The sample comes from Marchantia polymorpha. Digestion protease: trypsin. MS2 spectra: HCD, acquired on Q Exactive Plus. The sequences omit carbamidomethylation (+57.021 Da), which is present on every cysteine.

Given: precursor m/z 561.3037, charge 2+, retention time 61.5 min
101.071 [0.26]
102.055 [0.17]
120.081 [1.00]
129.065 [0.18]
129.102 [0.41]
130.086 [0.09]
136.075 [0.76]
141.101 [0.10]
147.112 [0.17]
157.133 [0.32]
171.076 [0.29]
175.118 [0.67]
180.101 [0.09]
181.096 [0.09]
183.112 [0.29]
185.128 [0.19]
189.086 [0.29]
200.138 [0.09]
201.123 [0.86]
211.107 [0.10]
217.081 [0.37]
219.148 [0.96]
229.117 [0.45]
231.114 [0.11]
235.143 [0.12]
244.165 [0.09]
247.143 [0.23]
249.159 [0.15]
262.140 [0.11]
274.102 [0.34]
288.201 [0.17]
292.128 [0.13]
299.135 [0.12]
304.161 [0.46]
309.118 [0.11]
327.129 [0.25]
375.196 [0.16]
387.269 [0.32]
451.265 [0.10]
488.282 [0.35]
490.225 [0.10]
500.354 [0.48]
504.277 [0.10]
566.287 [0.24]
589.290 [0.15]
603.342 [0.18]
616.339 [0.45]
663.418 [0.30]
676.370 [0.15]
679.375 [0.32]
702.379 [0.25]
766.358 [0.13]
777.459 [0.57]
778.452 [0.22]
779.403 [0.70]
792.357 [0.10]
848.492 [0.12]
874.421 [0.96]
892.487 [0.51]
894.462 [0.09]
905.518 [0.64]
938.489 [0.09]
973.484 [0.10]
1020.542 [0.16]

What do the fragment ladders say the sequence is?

With m/z 561.3037 and charge 2+, the precursor has a neutral mass of 1120.593 Da.

y series, reading in from the C-terminus, initial value water plus a proton (19.018):
y1 175.118: +156.100 = R
y2 288.201: +113.083 = L/I
y3 387.269: +99.068 = V
y4 500.354: +113.085 = L/I
y5 663.418: +163.064 = Y
y6 777.459: +114.041 = N
y7 848.492: +71.033 = A
y8 905.518: +57.026 = G
y9 1020.542: +115.024 = D
Step from the final y ion to the whole peptide (MH+): 101.06 = T

b series | from N-terminus | start H+ (1.007):
b2 217.081: +216.074 = possibly D + T, or E + S
b3 274.102: +57.021 = G

Match = TDGANYIVLR, mass (calc.) = 1120.588 Da. The mass differences alone cannot distinguish L from I.

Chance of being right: 99%
Labelled peaks:
175.118	y(1)
288.201	y(2)
387.269	y(3)
500.354	y(4)
663.418	y(5)
777.459	y(6)
848.492	y(7)
905.518	y(8)
1020.542	y(9)
217.081	b(2)
274.102	b(3)
327.129	b(4)-H2O
189.086	a(2)
136.075	Y immonium
Likely interfering peptide: FVGDLVADER, charge 2, m/z 560.79; its peaks: b(2) 247.143, y(2) 304.161, y(4) 490.225, y(5) 589.290, b(7) 702.379, y(8) 874.421